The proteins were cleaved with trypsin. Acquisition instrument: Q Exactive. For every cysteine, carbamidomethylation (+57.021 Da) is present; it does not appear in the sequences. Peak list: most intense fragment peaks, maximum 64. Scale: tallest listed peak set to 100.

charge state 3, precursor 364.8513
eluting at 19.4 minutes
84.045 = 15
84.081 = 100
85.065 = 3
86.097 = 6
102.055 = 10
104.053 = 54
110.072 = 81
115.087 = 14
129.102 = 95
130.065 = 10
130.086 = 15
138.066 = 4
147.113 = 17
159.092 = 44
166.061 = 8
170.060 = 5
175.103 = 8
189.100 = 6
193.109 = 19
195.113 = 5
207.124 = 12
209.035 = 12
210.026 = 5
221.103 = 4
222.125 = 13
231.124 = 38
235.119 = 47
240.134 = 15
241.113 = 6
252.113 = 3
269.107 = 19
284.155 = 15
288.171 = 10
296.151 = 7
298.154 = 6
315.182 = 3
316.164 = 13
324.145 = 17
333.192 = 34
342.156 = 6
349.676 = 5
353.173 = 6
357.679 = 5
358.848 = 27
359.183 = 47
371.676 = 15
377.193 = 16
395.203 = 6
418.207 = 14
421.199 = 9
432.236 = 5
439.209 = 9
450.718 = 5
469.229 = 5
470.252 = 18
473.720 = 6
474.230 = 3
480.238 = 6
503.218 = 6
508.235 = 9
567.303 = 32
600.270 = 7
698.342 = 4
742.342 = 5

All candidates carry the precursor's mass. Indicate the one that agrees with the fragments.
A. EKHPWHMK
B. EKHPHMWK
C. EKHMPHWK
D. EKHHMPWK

C, that is, EKHMPHWK. For the b and y ions, the match counts are 6 for A, 7 for B, 10 for C and 7 for D.

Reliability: very strong
Peak identities:
  147.113 y1
  333.192 y2
  470.252 y3
  567.303 y4
  284.155 y4²⁺
  698.342 y5
  349.676 y5²⁺
  418.207 y6²⁺
  395.203 b3
  473.720 b7²⁺
  129.102 y1-H2O
  130.086 y1-NH3
  315.182 y2-H2O
  316.164 y2-NH3
  240.134 b2-H2O
  377.193 b3-H2O
  189.100 b3-H2O²⁺
  508.235 b4-H2O
  742.342 b6-H2O
  371.676 b6-H2O²⁺
  102.055 a1
  358.848 precursor-H2O³⁺
  207.124 PH-CO internal
  235.119 PH internal
  241.113 HM-CO internal
  269.107 HM internal
  296.151 HW-CO internal
  324.145 HW internal
  421.199 PHW internal
  503.218 HMPH internal
  84.045 E-H2O immonium
  84.081 K-NH3 immonium
  104.053 M immonium
  110.072 H immonium
  159.092 W immonium